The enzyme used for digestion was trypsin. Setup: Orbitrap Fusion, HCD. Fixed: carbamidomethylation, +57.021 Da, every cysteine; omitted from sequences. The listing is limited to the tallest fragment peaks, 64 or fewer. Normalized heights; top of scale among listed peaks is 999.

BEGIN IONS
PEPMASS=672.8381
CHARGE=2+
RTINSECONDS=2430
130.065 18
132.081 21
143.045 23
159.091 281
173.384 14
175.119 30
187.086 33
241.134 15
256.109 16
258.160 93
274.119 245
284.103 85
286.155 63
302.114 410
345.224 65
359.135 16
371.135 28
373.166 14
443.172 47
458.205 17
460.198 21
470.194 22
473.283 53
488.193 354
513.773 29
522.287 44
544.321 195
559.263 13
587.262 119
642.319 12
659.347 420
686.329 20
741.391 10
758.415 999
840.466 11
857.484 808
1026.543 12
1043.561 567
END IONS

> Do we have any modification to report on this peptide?
None to report.

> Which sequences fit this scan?
DWWVVDAQGLR
Chance of being right: 0.99

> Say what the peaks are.
159.09: immonium W
175.12: y1
258.16: int WV-CO
274.12: a2
284.10: b2-H2O
286.16: int WV
302.11: b2
345.22: y3
373.17: int WW
460.20: a3
473.28: y4
488.19: b3
513.77: y9-NH3++
522.29: y9++
544.32: y5
559.26: a4
587.26: b4
642.32: y6-NH3
659.35: y6
686.33: b5
741.39: y7-NH3
758.42: y7
857.48: y8
1026.54: y9-NH3
1043.56: y9

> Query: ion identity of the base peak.
The peak at m/z 758.415 is y7: the last 7 residues (VDAQGLR), charge 1+.

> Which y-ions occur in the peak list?
y1, y3, y4, y5, y6, y7, y8 and y9.

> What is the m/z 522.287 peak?
The peak at m/z 522.287 belongs to y9++, i.e. the last 9 residues (WVVDAQGLR), charge 2+.